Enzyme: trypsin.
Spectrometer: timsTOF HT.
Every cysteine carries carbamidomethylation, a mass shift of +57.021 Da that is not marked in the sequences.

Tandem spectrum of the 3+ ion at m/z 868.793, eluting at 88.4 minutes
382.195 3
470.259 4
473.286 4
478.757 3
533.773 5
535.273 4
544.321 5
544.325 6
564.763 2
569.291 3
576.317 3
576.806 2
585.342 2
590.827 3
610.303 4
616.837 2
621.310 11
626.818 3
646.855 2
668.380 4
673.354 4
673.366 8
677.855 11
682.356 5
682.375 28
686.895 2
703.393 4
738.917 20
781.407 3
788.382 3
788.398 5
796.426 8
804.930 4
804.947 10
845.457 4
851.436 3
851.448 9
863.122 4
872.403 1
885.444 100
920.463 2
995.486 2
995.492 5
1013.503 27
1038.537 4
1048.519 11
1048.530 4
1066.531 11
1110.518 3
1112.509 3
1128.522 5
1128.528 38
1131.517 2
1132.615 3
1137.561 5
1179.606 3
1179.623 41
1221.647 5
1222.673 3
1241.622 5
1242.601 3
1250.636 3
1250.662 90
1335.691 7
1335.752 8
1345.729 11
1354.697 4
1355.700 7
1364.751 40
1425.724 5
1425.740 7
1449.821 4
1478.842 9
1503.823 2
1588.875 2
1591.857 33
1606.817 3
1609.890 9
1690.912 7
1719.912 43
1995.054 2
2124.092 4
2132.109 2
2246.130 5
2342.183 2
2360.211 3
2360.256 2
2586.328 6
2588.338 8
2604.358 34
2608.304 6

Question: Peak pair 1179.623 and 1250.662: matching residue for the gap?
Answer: That is a gap of 71.039, so it matches alanine (A) (residue mass 71.037).

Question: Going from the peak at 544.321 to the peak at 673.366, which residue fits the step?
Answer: The gap equals 129.045 and corresponds to glutamate (E), which has a residue mass of 129.043.

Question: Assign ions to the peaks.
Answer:
473.29: y4
544.32: y5
673.37: y6
788.38: y7
885.44: y8
1013.50: y9
1128.53: y10
564.76: y10++
1241.62: y11
621.31: y11++
1354.70: y12
677.86: y12++
1425.74: y13
1995.05: y19
2124.09: y20
382.20: b3
610.30: b5
851.45: b8
1066.53: b10
533.77: b10++
1179.62: b11
1250.66: b12
682.38: b13++
738.92: b14++
1591.86: b15
796.43: b15++
1719.91: b16
2246.13: b21
995.49: y9-H2O
1110.52: y10-H2O
920.46: b9-H2O
1048.53: b10-H2O
1345.73: b13-H2O
2342.18: b22-NH3
1038.54: a10
863.12: prec-NH3+++
2604.36: prec
470.26: internal-LLDQ

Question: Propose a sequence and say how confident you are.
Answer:
- MHLVEGLASQLALLDQPDEANIAR (high, 99%)

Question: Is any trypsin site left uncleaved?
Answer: Count: 0.

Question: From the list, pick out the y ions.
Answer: y4, y5, y6, y7, y8, y9, y10, y11, y12, y13, y19 and y20.

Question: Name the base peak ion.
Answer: The peak at m/z 885.444 is assigned to y8, which represents the last 8 residues (PDEANIAR), charge 1+.

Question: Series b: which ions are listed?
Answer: b3, b5, b8, b10, b11, b12, b13, b14, b15, b16 and b21.